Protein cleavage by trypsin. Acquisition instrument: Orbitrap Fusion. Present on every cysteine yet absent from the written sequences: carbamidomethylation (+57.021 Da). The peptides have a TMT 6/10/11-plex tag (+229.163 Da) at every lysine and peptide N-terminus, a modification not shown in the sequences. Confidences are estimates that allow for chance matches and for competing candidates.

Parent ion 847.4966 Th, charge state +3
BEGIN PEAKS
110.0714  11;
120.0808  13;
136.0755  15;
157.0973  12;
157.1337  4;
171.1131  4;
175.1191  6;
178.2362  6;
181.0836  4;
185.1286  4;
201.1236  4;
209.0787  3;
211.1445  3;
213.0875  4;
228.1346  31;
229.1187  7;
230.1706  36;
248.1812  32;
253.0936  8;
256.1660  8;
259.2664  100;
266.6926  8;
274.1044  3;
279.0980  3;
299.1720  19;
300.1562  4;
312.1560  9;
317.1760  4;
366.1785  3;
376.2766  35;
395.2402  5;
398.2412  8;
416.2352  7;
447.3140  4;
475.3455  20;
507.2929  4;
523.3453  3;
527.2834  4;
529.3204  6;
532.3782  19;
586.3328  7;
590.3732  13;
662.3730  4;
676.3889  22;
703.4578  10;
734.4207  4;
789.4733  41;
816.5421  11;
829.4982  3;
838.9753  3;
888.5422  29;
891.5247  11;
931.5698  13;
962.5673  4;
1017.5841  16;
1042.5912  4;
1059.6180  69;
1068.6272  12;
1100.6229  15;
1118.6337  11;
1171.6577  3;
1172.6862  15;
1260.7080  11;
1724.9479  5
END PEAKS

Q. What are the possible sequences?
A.
- ADLFIVETAALVHDLIDVK (confidence 0.99)

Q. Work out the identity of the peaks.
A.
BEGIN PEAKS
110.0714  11 [H immonium];
120.0808  13 [F immonium];
136.0755  15 [?];
157.0973  12 [?];
157.1337  4 [?];
171.1131  4 [?];
175.1191  6 [?];
178.2362  6 [?];
181.0836  4 [?];
185.1286  4 [?];
201.1236  4 [?];
209.0787  3 [?];
211.1445  3 [?];
213.0875  4 [?];
228.1346  31 [?];
229.1187  7 [?];
230.1706  36 [whole tag];
248.1812  32 [?];
253.0936  8 [?];
256.1660  8 [internal AAL];
259.2664  100 [?];
266.6926  8 [?];
274.1044  3 [?];
279.0980  3 [?];
299.1720  19 [?];
300.1562  4 [?];
312.1560  9 [?];
317.1760  4 [?];
366.1785  3 [internal HDL];
376.2766  35 [y1];
395.2402  5 [?];
398.2412  8 [?];
416.2352  7 [b2];
447.3140  4 [?];
475.3455  20 [y2];
507.2929  4 [?];
523.3453  3 [?];
527.2834  4 [?];
529.3204  6 [b3];
532.3782  19 [?];
586.3328  7 [?];
590.3732  13 [y3];
662.3730  4 [?];
676.3889  22 [b4];
703.4578  10 [y4];
734.4207  4 [?];
789.4733  41 [b5];
816.5421  11 [y5];
829.4982  3 [?];
838.9753  3 [?];
888.5422  29 [b6];
891.5247  11 [?];
931.5698  13 [y6];
962.5673  4 [?];
1017.5841  16 [b7];
1042.5912  4 [?];
1059.6180  69 [?];
1068.6272  12 [y7];
1100.6229  15 [b8-H2O];
1118.6337  11 [b8];
1171.6577  3 [b9-H2O];
1172.6862  15 [?];
1260.7080  11 [b10];
1724.9479  5 [b14]
END PEAKS

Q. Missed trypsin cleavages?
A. Zero missed sites.